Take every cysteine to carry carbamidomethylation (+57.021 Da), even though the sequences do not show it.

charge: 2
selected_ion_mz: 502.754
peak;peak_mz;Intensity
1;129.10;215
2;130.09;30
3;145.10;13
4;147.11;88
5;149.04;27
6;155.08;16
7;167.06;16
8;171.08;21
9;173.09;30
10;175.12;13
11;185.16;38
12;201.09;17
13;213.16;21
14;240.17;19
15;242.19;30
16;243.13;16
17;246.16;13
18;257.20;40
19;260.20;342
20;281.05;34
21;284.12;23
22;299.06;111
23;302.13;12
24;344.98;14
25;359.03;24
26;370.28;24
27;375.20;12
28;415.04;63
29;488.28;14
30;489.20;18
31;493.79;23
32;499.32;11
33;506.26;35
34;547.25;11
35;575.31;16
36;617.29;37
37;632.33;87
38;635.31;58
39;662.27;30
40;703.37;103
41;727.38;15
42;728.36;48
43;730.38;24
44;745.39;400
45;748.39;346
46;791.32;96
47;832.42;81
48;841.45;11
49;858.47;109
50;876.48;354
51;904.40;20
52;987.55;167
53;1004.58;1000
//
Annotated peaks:
m/z 145.10: a2
m/z 155.08: b2-H2O
m/z 173.09: b2
m/z 175.12: y1
m/z 246.16: y2
m/z 284.12: b3-H2O
m/z 302.13: b3
m/z 375.20: y3
m/z 488.28: y4
m/z 575.31: y5
m/z 632.33: y6
m/z 703.37: y7
m/z 832.42: y8
Call: ATEAGSLEAR (90%)
Theoretical neutral mass: 1003.4934 Da; Backbone bonds with an ion: 8 of 9; Protein match: Rho guanine nucleotide exchange factor 2 (ARHGEF2, Q92974); Residues: 829-838

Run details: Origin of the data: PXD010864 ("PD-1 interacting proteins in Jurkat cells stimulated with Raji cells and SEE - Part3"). The specimen is from Homo sapiens. Sample conditions: strain: Jurkat T cells with Raji B cells; material: cell lysate; extract: Strep-Tactin affinity purification of PD-1 complexes. The protease used was trypsin. Acquired on Orbitrap Fusion Lumos. Peaks come from MaxQuant's processed lists, in which most multiply charged fragments are given as 1+.